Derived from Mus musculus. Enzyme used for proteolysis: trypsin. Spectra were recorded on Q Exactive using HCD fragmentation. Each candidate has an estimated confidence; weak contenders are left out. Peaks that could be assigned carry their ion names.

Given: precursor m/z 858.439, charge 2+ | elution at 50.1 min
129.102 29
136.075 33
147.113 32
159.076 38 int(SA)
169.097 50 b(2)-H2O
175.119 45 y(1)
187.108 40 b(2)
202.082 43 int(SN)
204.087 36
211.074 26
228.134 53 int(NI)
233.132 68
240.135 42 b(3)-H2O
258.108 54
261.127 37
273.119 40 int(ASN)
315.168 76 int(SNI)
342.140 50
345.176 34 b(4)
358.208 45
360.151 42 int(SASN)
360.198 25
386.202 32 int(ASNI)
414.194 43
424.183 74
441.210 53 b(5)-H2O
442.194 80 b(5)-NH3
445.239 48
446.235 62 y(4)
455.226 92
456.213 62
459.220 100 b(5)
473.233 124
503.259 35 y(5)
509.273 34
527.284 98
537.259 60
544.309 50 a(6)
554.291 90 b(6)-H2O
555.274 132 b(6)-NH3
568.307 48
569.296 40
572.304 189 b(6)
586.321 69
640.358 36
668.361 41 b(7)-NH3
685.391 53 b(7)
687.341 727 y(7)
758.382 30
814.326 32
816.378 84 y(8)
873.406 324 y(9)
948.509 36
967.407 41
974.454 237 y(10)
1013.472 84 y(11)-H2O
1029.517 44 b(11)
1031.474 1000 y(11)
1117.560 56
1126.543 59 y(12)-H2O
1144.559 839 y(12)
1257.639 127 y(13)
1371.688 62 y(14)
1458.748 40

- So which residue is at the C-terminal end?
  Arginine, R.

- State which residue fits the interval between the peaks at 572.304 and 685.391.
  Observed difference: 113.087. Matching residue: leucine or isoleucine (L/I). Residue mass: 113.084.

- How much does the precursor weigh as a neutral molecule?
  That works out to 1714.863 Da: (m/z − 1.00728) × 2.

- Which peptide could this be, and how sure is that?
    VSASNILGTGEPSGPSSR (prob. 0.99)

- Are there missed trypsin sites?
  Missed cleavages: none.

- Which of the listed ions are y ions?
  y1, y4, y5, y7, y8, y9, y10, y11, y12, y13 and y14.